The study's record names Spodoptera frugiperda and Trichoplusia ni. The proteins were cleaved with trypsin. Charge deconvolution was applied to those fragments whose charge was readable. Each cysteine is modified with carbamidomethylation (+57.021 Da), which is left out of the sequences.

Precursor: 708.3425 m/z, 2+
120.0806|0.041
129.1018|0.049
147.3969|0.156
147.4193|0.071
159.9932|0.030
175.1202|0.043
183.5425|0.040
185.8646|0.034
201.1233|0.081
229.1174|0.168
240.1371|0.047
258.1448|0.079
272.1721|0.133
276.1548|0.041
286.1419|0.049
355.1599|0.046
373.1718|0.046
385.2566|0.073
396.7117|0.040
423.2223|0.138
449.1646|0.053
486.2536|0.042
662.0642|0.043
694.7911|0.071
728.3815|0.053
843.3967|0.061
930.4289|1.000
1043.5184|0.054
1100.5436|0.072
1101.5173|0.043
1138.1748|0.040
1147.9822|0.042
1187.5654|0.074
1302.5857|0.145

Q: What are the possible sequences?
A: LN[+0.9840]SGISDNNDLPR, firm

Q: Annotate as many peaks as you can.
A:
y1	175.1202
a2	201.1233
b2	229.1174
int. SGI	258.1448
y2	272.1721
b4-H2O	355.1599
b4	373.1718
y3	385.2566
b5	486.2536
y6	728.3815
y7	843.3967
y8	930.4289
y9	1043.5184
y10	1100.5436
y11	1187.5654
y12	1302.5857

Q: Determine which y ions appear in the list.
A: y1, y2, y3, y6, y7, y8, y9, y10, y11 and y12.